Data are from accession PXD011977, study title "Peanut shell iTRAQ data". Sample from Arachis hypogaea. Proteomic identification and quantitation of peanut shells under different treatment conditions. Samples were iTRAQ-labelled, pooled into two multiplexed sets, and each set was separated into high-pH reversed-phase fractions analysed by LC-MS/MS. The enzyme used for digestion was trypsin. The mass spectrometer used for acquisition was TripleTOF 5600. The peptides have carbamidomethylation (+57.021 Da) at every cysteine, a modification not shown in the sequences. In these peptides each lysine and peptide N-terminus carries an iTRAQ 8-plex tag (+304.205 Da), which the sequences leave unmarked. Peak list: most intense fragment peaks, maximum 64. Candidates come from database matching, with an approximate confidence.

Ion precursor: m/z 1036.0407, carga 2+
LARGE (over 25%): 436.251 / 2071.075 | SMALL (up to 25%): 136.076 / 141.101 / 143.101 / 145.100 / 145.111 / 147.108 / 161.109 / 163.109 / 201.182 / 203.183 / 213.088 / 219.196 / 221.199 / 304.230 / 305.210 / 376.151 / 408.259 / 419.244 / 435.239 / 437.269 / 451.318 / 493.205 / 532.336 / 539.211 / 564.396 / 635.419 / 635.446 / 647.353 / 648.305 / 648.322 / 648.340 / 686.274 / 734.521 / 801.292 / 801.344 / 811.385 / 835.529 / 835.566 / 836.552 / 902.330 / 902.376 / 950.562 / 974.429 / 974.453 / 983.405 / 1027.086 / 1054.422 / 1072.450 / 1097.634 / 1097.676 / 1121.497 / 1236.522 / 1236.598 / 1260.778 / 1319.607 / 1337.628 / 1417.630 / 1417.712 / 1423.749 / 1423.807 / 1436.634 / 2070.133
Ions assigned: 451.318 is y1, 564.396 is y2, 635.446 is y3, 734.521 is y4, 835.566 is y5, 1097.634 is y7, 436.251 is b1, 648.340 is b3, 811.385 is b4, 974.453 is b5, 1337.628 is b8, 1319.607 is b8-H2O, 408.259 is a1, 376.151 is internal-PDY, 539.211 is internal-PDYY, 136.076 is imm. Y
Possible identities:
1) MPDYYFDTVALK [high, 99%]
Chemical formula: C83[13C]14H147N19[15N]2O26S
Error: -13.9 ppm
Matched intensity: 31%
Bond coverage: 9 of 11
From protein: Puromycin-sensitive aminopeptidase (Ahy_B03g064170, A0A444ZZ57)
Protein positions: 108-119